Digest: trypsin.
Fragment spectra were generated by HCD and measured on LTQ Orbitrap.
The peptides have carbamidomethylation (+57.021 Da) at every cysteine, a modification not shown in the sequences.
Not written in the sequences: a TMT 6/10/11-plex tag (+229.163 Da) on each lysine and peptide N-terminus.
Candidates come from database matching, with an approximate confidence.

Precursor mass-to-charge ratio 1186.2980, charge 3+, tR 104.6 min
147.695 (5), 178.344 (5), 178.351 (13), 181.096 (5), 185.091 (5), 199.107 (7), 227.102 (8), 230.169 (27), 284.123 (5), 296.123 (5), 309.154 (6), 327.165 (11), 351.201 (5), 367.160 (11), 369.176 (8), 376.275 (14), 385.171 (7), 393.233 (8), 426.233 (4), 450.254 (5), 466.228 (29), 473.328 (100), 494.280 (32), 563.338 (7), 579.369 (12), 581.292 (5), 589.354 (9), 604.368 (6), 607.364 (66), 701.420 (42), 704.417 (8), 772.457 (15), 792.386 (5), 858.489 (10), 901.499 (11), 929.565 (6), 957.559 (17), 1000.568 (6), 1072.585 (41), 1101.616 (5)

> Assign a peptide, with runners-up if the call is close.
YTLPPGVDPTQVSSSLSPEGTLTVEAPMPK (99%)

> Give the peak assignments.
internal PT-H2O	181.096
internal SP	185.091
internal PT	199.107
internal PE	227.102
cleaved tag	230.169
internal PEG	284.123
internal PTQ-H2O	309.154
internal PTQ	327.165
internal PPGV	351.201
internal PGVD	369.176
y1	376.275
internal PEGT	385.171
b1	393.233
internal PTQV	426.233
internal PPGVD	466.228
y2	473.328
b2	494.280
a3	579.369
b3-H2O	589.354
y3	604.368
b3	607.364
y4	701.420
b4	704.417
y5	772.457
b6	858.489
y6	901.499
a7	929.565
b7	957.559
y7	1000.568
b8	1072.585
y8	1101.616